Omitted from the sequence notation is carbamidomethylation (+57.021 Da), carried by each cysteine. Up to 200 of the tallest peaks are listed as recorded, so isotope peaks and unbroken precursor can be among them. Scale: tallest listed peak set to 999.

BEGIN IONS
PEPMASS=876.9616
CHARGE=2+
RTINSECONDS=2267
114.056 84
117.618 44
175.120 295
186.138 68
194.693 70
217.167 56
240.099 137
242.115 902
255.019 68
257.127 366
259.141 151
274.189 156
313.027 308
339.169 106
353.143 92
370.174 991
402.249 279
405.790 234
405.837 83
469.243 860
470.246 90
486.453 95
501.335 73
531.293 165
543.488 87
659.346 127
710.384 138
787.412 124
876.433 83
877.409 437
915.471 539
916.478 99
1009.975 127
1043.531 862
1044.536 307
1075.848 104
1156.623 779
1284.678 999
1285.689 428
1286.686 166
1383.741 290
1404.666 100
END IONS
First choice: (ac)-AQQVQLQQQQEQVR (almost certain)
Modified residues: acetylation on the N-terminus
Chemical formula: C72H121N25O26
Bonds covered: 13 of 13
Precursor neutral mass: 1751.909 Da
Fragment matches:
m/z 114.06: b1+
m/z 175.12: y1+
m/z 242.12: b2+
m/z 257.13: internal QQ
m/z 274.19: y2+
m/z 370.17: b3+
m/z 402.25: y3+
m/z 469.24: b4+
m/z 470.25: b4+ isotope
m/z 531.29: y4+
m/z 659.35: y5+
m/z 710.38: b6+
m/z 787.41: y6+
m/z 915.47: y7+
m/z 916.48: y7+ isotope
m/z 1043.53: y8+
m/z 1044.54: y8+ isotope
m/z 1156.62: y9+
m/z 1284.68: y10+
m/z 1285.69: y10+ isotope
m/z 1286.69: y10+ 2nd isotope
m/z 1383.74: y11+

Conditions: Species of origin: Homo sapiens. Fragmentation = HCD.